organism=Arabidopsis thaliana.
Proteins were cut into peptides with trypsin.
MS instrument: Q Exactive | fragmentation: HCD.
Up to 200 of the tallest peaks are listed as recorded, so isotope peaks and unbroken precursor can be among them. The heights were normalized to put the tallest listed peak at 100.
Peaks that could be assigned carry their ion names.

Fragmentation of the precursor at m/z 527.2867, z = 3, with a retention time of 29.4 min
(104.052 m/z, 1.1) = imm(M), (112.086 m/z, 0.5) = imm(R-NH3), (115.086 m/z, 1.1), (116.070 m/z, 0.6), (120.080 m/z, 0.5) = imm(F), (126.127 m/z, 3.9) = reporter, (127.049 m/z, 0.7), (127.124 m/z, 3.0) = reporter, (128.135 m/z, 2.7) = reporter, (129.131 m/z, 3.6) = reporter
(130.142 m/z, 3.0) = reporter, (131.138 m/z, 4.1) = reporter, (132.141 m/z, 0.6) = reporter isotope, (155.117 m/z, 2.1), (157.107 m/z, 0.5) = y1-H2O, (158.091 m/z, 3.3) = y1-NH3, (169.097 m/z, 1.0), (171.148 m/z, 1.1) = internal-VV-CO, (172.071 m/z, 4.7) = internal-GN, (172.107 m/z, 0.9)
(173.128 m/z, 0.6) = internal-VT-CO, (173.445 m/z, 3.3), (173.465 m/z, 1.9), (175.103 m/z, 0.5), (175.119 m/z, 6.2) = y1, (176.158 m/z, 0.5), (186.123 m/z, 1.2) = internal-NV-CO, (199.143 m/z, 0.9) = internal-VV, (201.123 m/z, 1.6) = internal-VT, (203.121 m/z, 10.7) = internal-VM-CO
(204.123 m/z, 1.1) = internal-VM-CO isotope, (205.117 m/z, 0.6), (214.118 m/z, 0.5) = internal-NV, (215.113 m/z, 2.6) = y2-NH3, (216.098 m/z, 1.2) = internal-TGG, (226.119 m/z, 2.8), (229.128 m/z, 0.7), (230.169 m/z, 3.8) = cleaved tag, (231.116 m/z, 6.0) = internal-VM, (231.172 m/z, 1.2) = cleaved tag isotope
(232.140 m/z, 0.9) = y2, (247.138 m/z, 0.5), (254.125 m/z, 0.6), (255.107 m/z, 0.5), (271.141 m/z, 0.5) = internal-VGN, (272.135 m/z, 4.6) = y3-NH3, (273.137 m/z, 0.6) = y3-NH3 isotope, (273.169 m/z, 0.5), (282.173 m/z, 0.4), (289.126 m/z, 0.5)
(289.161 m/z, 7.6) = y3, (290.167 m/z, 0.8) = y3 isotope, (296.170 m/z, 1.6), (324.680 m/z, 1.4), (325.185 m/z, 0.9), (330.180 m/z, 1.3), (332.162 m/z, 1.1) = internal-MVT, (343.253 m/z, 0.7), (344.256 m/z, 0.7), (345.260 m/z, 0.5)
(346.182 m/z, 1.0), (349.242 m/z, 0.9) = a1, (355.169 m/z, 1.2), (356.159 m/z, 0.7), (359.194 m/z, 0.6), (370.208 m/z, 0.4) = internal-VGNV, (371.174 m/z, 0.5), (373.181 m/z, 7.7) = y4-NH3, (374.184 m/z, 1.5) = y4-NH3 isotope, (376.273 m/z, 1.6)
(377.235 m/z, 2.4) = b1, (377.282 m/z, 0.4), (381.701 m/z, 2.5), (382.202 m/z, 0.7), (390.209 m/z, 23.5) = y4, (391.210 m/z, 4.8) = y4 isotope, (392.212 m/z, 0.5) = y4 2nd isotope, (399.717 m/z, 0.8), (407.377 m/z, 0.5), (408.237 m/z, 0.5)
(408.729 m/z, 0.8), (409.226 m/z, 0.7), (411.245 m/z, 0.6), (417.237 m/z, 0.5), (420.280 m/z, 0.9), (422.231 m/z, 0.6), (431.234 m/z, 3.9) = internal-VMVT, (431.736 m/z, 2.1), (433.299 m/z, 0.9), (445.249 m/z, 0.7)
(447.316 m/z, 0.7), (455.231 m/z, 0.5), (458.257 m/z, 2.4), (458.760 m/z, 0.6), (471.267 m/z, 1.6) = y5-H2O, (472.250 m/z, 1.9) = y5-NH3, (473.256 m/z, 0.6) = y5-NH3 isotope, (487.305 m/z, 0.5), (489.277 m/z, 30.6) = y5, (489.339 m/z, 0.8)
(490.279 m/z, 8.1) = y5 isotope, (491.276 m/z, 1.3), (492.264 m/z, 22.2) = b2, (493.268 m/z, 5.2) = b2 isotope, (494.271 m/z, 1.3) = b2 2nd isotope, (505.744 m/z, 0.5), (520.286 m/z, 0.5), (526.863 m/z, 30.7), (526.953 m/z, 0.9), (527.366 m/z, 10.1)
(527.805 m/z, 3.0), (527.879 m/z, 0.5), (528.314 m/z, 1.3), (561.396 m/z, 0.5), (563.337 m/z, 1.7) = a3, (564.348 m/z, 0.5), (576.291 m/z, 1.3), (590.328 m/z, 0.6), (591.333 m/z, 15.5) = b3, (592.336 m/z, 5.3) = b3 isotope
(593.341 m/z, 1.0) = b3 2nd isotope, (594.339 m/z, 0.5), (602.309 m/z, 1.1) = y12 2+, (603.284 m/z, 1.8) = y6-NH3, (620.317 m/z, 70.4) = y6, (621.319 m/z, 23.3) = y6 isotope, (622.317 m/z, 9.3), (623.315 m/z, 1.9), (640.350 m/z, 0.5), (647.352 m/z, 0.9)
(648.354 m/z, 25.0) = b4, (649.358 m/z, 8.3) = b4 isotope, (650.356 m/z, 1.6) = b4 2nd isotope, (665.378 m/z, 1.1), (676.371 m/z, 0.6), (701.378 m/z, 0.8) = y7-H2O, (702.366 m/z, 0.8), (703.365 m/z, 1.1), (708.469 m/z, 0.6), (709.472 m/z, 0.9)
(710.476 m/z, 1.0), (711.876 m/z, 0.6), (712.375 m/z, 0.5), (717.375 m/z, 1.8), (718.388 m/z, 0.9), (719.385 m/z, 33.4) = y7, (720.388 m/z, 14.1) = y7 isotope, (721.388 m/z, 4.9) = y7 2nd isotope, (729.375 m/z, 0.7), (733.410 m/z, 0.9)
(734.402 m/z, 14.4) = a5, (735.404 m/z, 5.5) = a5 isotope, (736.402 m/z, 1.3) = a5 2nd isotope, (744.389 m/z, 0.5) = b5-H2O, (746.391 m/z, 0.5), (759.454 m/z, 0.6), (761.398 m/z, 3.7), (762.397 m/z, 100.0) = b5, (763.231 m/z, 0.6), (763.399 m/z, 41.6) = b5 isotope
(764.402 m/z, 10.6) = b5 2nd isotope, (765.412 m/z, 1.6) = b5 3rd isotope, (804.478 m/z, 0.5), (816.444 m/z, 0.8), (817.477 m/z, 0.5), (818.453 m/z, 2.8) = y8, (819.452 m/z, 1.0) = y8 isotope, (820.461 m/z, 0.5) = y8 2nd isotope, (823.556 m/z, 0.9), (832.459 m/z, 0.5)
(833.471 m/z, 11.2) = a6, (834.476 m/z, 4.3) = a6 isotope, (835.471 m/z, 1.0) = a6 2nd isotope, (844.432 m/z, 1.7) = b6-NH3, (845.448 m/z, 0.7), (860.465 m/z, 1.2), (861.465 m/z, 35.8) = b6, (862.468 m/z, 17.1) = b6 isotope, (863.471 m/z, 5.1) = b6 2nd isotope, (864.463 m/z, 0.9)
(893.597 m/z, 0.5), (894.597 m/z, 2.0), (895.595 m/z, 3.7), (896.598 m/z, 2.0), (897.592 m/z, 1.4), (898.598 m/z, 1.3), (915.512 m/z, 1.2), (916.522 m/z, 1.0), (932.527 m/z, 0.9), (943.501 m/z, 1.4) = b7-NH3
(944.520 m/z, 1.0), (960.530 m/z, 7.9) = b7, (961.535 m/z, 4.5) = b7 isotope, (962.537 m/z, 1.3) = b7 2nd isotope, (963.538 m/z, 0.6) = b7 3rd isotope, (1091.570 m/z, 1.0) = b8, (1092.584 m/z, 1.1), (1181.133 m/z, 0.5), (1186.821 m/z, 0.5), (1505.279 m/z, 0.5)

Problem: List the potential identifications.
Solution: [TMT6plex]-FDVGNVVMVTGGR (0.99)